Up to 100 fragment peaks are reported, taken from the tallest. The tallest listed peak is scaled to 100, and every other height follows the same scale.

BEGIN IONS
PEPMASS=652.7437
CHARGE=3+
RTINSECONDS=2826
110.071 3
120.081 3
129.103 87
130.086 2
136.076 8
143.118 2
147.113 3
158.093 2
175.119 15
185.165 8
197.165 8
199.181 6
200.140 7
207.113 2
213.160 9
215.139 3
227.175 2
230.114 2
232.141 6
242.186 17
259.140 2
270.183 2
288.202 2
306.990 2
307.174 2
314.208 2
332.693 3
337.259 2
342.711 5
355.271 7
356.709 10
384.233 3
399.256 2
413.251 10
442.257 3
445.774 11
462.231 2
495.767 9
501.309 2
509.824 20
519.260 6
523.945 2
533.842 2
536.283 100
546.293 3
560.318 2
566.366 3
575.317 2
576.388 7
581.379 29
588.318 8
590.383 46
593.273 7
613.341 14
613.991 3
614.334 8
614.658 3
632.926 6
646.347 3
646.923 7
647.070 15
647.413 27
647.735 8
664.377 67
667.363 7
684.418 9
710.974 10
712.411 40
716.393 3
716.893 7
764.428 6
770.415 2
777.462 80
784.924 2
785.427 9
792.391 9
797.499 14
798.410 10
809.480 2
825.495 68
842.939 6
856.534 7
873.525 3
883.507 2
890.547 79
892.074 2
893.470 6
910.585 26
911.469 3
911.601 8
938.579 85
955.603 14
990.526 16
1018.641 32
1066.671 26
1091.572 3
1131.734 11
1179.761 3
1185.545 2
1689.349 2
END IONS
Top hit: NIRTQVLIKLIKPYTR
P(correct): 99%
Elemental formula: C90H158N26O22
Calculated monoisotopic mass: 1955.2044 Da
Precursor error: +2.5 ppm
Cleavages seen: 10 of 15
Source protein: COP9 signalosome complex subunit 2 (COPS2, P61201)
Location: 353-368
Organism: Homo sapiens
Neutral mass: 1955.209 Da
Explained peaks: 175.119 -> y1 | 536.283 -> y4 | 664.377 -> y5 | 332.693 -> y5(2+) | 777.462 -> y6 | 890.547 -> y7 | 445.774 -> y7(2+) | 1018.641 -> y8 | 509.824 -> y8(2+) | 1131.734 -> y9 | 566.366 -> y9(2+) | 384.233 -> b3 | 613.341 -> b5 | 307.174 -> b5(2+) | 712.411 -> b6 | 356.709 -> b6(2+) | 825.495 -> b7 | 413.251 -> b7(2+) | 938.579 -> b8 | 1066.671 -> b9 | 533.842 -> b9(2+) | 1179.761 -> b10 | 590.383 -> b10(2+) | 646.923 -> b11(2+) | 710.974 -> b12(2+) | 158.093 -> y1-17 | 259.140 -> y2-17 | 519.260 -> y4-17 | 873.525 -> y7-17 | 501.309 -> y8-17(2+) | 856.534 -> y14-17(2+) | 581.379 -> b10-18(2+) | 200.140 -> a2 | 684.418 -> a6 | 797.499 -> a7 | 910.585 -> a8 | 647.070 -> parent-17(3+) | 185.165 -> internal-VL-28 | 199.181 -> internal-LI-28 | 213.160 -> internal-VL | 227.175 -> internal-LI | 230.114 -> internal-TQ | 242.186 -> internal-IK | 355.271 -> internal-LIK | 136.076 -> immonium Y

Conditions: Organism: Homo sapiens. Protein digestion was performed with trypsin. Fragmentation used: HCD.